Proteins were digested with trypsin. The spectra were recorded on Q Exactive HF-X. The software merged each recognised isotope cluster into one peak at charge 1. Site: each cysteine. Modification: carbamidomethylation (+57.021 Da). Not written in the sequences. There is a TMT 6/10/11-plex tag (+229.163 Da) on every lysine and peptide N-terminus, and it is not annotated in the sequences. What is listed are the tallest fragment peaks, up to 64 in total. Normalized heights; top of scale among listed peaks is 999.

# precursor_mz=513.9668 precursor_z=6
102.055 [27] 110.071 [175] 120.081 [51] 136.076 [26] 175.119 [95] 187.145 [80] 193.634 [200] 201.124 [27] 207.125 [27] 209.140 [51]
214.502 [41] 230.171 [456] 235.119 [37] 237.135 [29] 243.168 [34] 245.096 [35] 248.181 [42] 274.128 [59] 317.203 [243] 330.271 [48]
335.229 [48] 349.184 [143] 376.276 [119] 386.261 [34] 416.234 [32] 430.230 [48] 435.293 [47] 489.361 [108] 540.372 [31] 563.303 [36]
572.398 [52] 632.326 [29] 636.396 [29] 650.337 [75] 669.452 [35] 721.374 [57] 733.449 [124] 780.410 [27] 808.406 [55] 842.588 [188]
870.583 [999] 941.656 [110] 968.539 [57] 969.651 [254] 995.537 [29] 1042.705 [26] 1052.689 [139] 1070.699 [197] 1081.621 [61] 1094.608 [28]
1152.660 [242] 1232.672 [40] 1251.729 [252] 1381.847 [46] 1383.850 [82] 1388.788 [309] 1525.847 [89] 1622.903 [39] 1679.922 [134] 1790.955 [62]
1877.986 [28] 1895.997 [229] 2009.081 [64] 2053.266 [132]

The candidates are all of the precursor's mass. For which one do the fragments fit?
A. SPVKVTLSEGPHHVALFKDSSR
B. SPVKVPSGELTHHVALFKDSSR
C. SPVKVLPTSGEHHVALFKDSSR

A - SPVKVTLSEGPHHVALFKDSSR.

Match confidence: high
Peak annotations: 102.06 immonium E, 110.07 immonium H, 120.08 immonium F, 175.12 y1, 201.12 int(VT), 207.13 int(PH-CO), 209.14 int(HV-CO), 230.17 cleaved tag, 235.12 int(PH), 237.14 int(HV), 317.20 b1, 349.18 y3, 386.26 a2, 733.45 int(LFKD), 842.59 a4, 870.58 b4, 941.66 a5, 968.54 y6, 969.65 b5, 1042.71 a6, 1052.69 b6-H2O, 1070.70 b6, 1081.62 y7, 1152.66 y8, 1251.73 y9, 1381.85 b9-H2O, 1388.79 y10, 1525.85 y11, 1622.90 y12, 1679.92 y13, 1790.96 y14-H2O, 1877.99 y15-H2O, 1896.00 y15, 2009.08 y16